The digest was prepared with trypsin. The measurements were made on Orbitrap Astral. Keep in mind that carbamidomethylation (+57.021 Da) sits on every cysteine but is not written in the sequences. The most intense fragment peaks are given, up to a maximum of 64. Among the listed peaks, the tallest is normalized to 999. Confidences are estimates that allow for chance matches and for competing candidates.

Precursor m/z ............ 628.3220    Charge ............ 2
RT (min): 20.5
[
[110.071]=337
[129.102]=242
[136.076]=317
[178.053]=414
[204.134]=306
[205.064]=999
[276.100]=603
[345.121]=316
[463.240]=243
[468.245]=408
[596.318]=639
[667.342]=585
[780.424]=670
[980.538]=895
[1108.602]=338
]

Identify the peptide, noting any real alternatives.
M[Oxidation]GASILAQTYGK
How sure: 0.99

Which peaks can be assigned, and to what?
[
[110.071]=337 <?>
[129.102]=242 <y(1)-H2O>
[136.076]=317 <Y immonium>
[178.053]=414 <?>
[204.134]=306 <y(2)>
[205.064]=999 <b(2)>
[276.100]=603 <b(3)>
[345.121]=316 <b(4)-H2O>
[463.240]=243 <?>
[468.245]=408 <y(4)>
[596.318]=639 <p-CH4SO(2+)>
[667.342]=585 <y(6)>
[780.424]=670 <y(7)>
[980.538]=895 <y(9)>
[1108.602]=338 <y(11)>
]

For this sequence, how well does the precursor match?
A theoretical m/z of 628.3212 puts the error at +1.3 ppm.

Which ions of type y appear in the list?
y2, y4, y6, y7, y9 and y11.

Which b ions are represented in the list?
b2 and b3.

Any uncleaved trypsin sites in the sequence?
Missed sites: 0.